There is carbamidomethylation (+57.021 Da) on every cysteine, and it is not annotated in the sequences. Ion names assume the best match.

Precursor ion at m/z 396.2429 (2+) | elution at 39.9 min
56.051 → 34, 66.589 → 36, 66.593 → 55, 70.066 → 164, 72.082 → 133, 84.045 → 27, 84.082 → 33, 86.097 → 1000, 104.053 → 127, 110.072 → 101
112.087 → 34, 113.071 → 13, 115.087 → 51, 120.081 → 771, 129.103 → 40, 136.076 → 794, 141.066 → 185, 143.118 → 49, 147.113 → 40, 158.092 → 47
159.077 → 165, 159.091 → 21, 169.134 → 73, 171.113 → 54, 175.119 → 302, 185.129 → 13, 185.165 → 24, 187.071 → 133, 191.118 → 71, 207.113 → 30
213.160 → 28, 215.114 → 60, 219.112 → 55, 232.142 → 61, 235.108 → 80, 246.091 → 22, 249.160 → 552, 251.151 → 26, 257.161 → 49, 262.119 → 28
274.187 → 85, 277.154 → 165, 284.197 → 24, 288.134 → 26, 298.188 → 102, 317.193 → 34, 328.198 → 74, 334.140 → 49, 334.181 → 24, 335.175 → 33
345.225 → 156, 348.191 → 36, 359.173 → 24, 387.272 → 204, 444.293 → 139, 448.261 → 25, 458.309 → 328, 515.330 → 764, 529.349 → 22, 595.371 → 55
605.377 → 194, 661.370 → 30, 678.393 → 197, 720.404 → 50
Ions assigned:
m/z 175.119: y1 +R
m/z 232.142: y2 +G
m/z 345.225: y3 +L
m/z 444.293: y4 +V
m/z 515.330: y5 +A
m/z 678.393: y6 +Y
m/z 277.154: b2 +LY
m/z 348.191: b3 +A
m/z 158.092: y1-NH3
m/z 215.114: y2-NH3
m/z 328.198: y3-NH3
m/z 661.370: y6-NH3
m/z 249.160: a2
m/z 143.118: int AV-CO
m/z 171.113: int AV
m/z 185.165: int VL-CO
m/z 207.113: int YA-CO
m/z 213.160: int VL
m/z 235.108: int YA
m/z 284.197: int AVL
m/z 72.082: Imm-V
m/z 86.097: Imm-L/I
m/z 112.087: Imm-R-NH3
m/z 136.076: Imm-Y
Candidates, best first:
#1 LYAVLGR	very high
Modified residues: none; Elemental formula: C37H62N10O9; Theoretical neutral mass: 790.4701 Da; Precursor error: +1.4 ppm; Share of listed intensity explained: 57%; Backbone bonds with an ion: 6 of 6; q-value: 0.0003; Protein: SsnA protein (ssnA, Q1CYT7); Protein's organism: Myxococcus xanthus; Observed mass: 790.471 Da; Residues the ladder does not order: none
Another precursor seems to contribute: ADFAIVR [z=2] - b2 187.071, y2 274.187, b3 334.140, y3 387.272, y4 458.309, y5 605.377, y6 720.404

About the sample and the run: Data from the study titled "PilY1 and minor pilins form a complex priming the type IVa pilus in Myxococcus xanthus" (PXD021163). Sample: Myxococcus xanthus DK 1622. The study asks how PilY1 and four minor pilins contribute to type IVa pilus extension in Myxococcus xanthus. Label-free proteomics was used on whole-cell extracts of cells grown on CTT agar and on pull-downs of tagged PilY1.3 or PilW3 against tagged GFP controls, to find interaction partners within the pilus machine. Experimental condition: strain: DK1622 derivative. The proteins underwent trypsin digestion. Instrument: Q Exactive.